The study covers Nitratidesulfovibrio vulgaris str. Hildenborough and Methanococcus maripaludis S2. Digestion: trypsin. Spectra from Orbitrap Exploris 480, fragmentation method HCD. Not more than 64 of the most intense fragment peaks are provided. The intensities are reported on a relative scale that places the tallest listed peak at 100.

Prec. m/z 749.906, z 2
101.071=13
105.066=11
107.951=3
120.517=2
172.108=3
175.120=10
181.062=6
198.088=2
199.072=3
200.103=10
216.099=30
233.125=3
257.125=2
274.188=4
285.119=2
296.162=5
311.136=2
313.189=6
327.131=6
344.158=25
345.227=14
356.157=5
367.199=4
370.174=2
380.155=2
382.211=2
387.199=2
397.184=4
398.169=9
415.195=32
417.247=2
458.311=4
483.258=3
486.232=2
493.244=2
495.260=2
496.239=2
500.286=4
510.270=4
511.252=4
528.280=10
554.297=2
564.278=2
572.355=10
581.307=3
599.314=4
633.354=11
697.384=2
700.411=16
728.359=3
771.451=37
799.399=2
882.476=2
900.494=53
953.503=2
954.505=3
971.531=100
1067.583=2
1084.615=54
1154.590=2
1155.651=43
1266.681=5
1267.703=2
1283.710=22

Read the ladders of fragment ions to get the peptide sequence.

For precursor m/z 749.906 and charge 2+: neutral mass 1497.797 Da.

Series: y; read from: C-terminus; start: water plus a proton (19.018):
y1 175.120: +156.102 = R
y2 274.188: +99.068 = V
y3 345.227: +71.039 = A
y4 458.311: +113.084 = L/I
y5 572.355: +114.044 = N
y6 700.411: +128.056 = Q
y7 771.451: +71.040 = A
y8 900.494: +129.043 = E
y9 971.531: +71.037 = A
y10 1084.615: +113.084 = L/I
y11 1155.651: +71.036 = A
y12 1283.710: +128.059 = Q
From the final y ion to the full peptide (MH+): 215.09 = a gap that fits N + T, or Q + S (order open)

b series, N-terminal end first, starting from the mass of a proton (1.007):
b2 216.099: +215.092 = a gap that fits N + T, or Q + S (order open)
b3 344.158: +128.059 = Q
b4 415.195: +71.037 = A
b5 528.280: +113.085 = L/I
b6 599.314: +71.034 = A
b7 728.359: +129.045 = E
b8 799.399: +71.040 = A
b? 1154.590: +355.191 = an open gap
Between the last b ion and the whole peptide (MH+ - H2O): 326.20 = an open gap

So far the sequence reads [gap 215.092]QALAEAQNLAVR, with masses in place of the unread parts. L = Leu or Ile.

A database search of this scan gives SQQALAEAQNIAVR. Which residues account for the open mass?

Gap 215.092 -> SQ (215.091)
The peptide's calculated mass is 1497.790 Da.

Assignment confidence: high
Assignments:
101.071	Q immonium
172.108	internal QA-CO
175.120	y1
198.088	b2-H2O
199.072	b2-NH3
200.103	internal QA
216.099	b2
257.125	internal QQ
274.188	y2
313.189	internal QAL
327.131	b3-NH3
344.158	b3
345.227	y3
387.199	a4
397.184	b4-H2O
398.169	b4-NH3
415.195	b4
458.311	y4
500.286	a5
510.270	b5-H2O
511.252	b5-NH3
528.280	b5
572.355	y5
581.307	b6-H2O
599.314	b6
633.354	y12-H2O++
697.384	y13-H2O++
700.411	y6
728.359	b7
771.451	y7
799.399	b8
882.476	y8-H2O
900.494	y8
954.505	y9-NH3
971.531	y9
1067.583	y10-NH3
1084.615	y10
1154.590	b11
1155.651	y11
1266.681	y12-NH3
1283.710	y12